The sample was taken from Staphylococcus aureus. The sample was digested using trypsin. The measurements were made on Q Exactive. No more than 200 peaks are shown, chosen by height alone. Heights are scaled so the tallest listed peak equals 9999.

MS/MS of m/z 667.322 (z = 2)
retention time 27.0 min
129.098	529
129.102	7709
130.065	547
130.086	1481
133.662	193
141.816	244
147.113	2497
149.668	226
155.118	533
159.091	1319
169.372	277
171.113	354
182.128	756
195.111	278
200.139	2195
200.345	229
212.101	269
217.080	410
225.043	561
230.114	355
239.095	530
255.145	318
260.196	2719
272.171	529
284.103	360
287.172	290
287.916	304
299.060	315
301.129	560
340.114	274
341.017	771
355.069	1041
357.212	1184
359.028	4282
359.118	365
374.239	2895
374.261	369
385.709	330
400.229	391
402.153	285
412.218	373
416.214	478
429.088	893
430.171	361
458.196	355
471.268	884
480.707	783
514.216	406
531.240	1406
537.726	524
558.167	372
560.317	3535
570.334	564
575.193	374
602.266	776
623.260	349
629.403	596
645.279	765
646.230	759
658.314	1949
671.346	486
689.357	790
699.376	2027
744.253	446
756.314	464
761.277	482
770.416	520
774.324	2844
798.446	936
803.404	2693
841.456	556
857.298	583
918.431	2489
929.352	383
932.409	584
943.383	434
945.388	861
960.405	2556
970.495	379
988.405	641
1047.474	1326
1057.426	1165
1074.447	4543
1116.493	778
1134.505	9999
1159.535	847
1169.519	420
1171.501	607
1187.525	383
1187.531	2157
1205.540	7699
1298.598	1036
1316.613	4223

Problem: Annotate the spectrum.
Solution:
- y9+, 1134.505
- y1-H2O+, 129.102
- y10+, 1205.540
- b9+, 1074.447
- y4+, 560.317
- y3+, 374.239
- b7+, 774.324
- y2+, 260.196
- y6+, 803.404
- b8+, 960.405
- y1+, 147.113
- y7+, 918.431
- b2+, 200.139
- b10+, 1187.531
- precursor-H2O++, 658.314
- y1-NH3+, 130.086
- b5+, 531.240
- y8+, 1047.474
- imm(W), 159.091
- y3-NH3+, 357.212
- b9-NH3+, 1057.426
- a10+, 1159.535
- y5+, 689.357
- b8++, 480.707
- y9-H2O+, 1116.493
- b6+, 645.279
- b2-H2O+, 182.128
- a8+, 932.409
- WN internal, 301.129
- b9++, 537.726
- y5-H2O+, 671.346
- b4+, 416.214
- b7-H2O+, 756.314
- b8-NH3+, 943.383
- b10-H2O+, 1169.519
- SE internal, 217.080
- b5-NH3+, 514.216
- EDN internal, 359.118
- NEW internal, 430.171
- b3+, 287.172

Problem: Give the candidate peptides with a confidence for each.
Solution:
1. KASEDNEWNLK, 99%
Apparently also in the isolation window: KATQNQVAETQVEVAQPR, charge 3, m/z 666.35; its peaks: y2+ 272.171, y3+ 400.229, y4+ 471.268, y5+ 570.334, y6+ 699.376, b7+ 770.416, y7+ 798.446, b8+ 841.456, b9+ 970.495